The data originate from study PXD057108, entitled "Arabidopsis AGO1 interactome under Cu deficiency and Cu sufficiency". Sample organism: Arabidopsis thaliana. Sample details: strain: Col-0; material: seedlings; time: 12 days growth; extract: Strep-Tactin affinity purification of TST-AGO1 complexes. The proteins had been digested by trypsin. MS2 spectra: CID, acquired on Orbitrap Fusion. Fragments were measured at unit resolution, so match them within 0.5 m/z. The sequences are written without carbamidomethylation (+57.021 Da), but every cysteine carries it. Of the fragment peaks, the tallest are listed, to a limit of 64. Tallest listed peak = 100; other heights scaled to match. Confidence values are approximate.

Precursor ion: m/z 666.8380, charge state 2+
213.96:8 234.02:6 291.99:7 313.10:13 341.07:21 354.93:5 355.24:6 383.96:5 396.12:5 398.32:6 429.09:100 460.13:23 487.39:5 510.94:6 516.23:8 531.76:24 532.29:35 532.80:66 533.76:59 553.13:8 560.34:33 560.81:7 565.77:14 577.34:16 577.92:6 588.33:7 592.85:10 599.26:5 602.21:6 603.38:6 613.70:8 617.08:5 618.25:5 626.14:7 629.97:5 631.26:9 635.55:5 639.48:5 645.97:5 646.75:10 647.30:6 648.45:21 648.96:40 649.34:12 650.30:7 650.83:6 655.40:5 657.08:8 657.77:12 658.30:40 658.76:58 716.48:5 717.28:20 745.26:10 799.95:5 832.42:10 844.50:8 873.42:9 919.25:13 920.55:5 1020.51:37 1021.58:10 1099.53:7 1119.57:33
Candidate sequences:
  NVVTSDEKPESK | confident
Modified residues: none
Theoretical neutral mass: 1331.6569 Da
Error: +3.4 ppm
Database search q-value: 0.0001
Measured neutral mass: 1331.661 Da
Stretches of unproven order: N1-V2, P9-E10, S11-K12
Fragment annotation: y2 at 234.02, y4 at 460.13, y5 at 588.33, y6 at 717.28, y7 at 832.42, y8 at 919.25, y9 at 1020.51, y10 at 1119.57, y10++ at 560.34, b2 at 213.96, b3 at 313.10, b7 at 745.26, b8 at 873.42, b10 at 1099.53, b4-H2O at 396.12, b6-NH3 at 599.26, precursor-H2O++ at 657.77, precursor-NH3++ at 658.76, y9 M+1 at 1021.58